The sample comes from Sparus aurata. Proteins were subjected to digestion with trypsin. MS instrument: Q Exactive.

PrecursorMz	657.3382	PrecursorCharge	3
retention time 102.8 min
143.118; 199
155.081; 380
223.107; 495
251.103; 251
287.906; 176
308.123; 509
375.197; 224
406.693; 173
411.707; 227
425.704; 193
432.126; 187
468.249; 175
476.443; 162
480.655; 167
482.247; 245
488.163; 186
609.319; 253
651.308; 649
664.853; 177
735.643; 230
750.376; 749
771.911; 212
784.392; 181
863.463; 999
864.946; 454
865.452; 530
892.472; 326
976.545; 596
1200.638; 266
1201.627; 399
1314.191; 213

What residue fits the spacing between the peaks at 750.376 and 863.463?
Gap of 113.087 observed, consistent with residue mass 113.084 for leucine or isoleucine (L/I).

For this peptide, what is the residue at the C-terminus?
R, that is, arginine.

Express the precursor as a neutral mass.
Computed: 1968.993 Da. Method: (m/z − 1.00728) × 3.

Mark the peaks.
{"y_7": 863.463, "y_6": 750.376, "y_5": 651.308, "y_8": 976.545, "y_15 2+ 13C": 865.452, "y_15 2+": 864.946, "GP internal": 155.081, "y_10": 1200.638, "y_16 3+": 609.319, "y_3": 375.197, "y_13 2+": 771.911, "y_11 2+": 664.853}

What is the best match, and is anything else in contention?
SGPGETLQSHLLVFEAER
Posterior probability: 99%
Competing matches: nothing close